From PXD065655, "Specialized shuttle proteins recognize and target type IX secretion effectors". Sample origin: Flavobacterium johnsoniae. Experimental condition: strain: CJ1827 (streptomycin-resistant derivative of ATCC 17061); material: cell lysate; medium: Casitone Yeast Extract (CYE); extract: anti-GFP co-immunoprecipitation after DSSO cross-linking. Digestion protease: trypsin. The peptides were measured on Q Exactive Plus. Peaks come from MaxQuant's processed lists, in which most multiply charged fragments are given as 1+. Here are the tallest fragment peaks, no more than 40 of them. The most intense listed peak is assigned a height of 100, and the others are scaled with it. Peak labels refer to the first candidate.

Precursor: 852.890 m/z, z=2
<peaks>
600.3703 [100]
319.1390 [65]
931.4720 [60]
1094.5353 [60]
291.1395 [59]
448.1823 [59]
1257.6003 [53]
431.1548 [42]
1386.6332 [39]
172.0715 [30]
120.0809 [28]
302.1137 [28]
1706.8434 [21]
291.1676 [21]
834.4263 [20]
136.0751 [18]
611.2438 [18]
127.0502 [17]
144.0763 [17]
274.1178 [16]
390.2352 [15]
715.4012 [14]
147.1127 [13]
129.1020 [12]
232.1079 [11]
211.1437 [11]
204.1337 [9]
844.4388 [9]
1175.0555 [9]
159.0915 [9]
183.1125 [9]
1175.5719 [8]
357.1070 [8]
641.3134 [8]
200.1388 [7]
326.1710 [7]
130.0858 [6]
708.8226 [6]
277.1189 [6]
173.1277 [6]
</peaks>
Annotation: y1 = 147.1127, y2 = 204.1337, y3 = 291.1676, y4 = 390.2352, y6 = 600.3703, y7 = 715.4012, y8 = 844.4388, y9 = 931.4720, y10 = 1094.5353, y11 = 1257.6003, y12 = 1386.6332, b1 = 172.0715, b2 = 319.1390, b3 = 448.1823, b4 = 611.2438, y1-H2O = 129.1020, y1-NH3 = 130.0858, b2-NH3 = 302.1137, b3-NH3 = 431.1548, a1 = 144.0763, internal PL = 211.1437, internal FE = 277.1189, internal DPL = 326.1710, Imm-F = 120.0809, Imm-Y = 136.0751
Peptide call: (+57.02)-NFEYYSEDPLVSGK
Chance of being right: 0.75